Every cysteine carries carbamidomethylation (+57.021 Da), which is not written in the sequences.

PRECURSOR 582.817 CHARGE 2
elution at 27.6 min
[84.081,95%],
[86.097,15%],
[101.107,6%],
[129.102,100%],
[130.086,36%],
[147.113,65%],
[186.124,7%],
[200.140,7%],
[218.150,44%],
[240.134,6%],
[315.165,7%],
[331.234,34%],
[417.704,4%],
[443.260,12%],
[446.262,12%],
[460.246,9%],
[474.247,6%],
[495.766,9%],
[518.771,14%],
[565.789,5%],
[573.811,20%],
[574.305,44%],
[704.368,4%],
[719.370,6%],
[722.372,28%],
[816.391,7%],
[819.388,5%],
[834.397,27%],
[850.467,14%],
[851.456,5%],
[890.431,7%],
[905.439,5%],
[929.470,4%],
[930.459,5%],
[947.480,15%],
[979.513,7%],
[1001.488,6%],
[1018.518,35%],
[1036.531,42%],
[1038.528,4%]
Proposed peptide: KGEKFEDLAK
Reliability: firm, 99%
Formula: C52H85N13O17 | Monoisotopic mass: 1163.6186 Da | Bonds covered: 8 of 9 | From protein: Foldase protein PrsA (prsA, A0ABM5LUI5) | Residues: 159-168 | Species: Bacillus atrophaeus | Precursor neutral mass: 1163.619 Da | Residues whose order the peaks leave open: F5-E6
Peak annotations: 129.10 -> y1-H2O | 84.08 -> imm. K-NH3 | 147.11 -> y1 | 218.15 -> y2 | 574.31 -> precursor-NH3^2+ | 1036.53 -> y9 | 130.09 -> y1-NH3 | 1018.52 -> b9 | 331.23 -> y3 | 722.37 -> y6 | 834.40 -> b7 | 573.81 -> precursor-H2O^2+ | 86.10 -> imm. L/I | 947.48 -> b8 | 850.47 -> y7 | 518.77 -> y9^2+ | 443.26 -> b4 | 446.26 -> y4 | 979.51 -> y8 | 186.12 -> b2 | 315.17 -> b3 | 816.39 -> b7-H2O | 200.14 -> y2-H2O | 101.11 -> a1 | 474.25 -> b8^2+ | 719.37 -> b6 | 1001.49 -> b9-NH3 | 930.46 -> b8-NH3 | 929.47 -> b8-H2O | 417.70 -> b7^2+ | 704.37 -> y6-H2O

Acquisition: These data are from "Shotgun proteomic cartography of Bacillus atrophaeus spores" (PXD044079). In terms of species, the sample is from Bacillus atrophaeus ATCC 9372. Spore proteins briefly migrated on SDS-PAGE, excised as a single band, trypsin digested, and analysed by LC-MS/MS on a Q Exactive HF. Conditions of this sample: strain: ATCC 9372; material: spores; extract: SDS-PAGE single band, trypsin digest. Digest: trypsin. Run on Q Exactive HF.